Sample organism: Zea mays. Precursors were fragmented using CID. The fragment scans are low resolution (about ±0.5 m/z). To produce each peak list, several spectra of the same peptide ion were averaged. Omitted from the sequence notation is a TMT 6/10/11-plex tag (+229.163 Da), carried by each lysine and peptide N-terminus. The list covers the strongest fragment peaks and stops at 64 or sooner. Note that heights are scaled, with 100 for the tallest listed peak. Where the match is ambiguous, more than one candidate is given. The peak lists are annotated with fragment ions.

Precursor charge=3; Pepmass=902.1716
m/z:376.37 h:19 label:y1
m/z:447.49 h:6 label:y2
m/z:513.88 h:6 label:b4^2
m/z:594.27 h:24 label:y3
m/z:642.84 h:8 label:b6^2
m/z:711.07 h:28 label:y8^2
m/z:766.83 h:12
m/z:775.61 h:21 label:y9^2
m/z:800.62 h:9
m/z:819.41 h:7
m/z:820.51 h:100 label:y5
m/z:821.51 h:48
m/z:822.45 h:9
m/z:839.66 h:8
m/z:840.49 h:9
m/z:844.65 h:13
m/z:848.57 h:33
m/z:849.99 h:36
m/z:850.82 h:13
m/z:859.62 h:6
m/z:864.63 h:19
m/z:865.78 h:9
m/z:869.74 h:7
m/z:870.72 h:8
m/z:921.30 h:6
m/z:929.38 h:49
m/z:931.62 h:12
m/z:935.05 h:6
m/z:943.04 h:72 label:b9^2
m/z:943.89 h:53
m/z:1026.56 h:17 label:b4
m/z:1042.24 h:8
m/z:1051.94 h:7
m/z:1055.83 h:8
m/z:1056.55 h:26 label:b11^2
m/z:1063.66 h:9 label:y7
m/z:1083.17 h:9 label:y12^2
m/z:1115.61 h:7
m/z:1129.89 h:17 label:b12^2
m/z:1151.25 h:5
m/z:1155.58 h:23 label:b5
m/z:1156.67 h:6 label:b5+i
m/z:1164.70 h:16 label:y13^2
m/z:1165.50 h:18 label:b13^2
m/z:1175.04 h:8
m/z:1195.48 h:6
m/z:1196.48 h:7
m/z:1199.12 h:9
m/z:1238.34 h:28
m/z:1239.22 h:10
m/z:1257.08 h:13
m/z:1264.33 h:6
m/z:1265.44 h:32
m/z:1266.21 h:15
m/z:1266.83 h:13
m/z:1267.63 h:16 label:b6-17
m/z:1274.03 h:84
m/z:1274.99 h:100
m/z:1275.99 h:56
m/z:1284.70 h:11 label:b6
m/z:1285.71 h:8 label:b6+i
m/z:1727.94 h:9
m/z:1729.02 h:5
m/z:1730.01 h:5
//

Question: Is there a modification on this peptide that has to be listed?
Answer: No, none.

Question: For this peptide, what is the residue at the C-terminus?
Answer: Lysine [K].

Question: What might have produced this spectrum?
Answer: {"FYKEEEKNEPEFAK": "99%"}

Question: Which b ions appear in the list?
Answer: b4, b5, b6, b9, b11, b12 and b13.

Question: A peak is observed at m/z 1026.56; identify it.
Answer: m/z 1026.56 is b4: the first 4 residues (FYKE), charge 1+.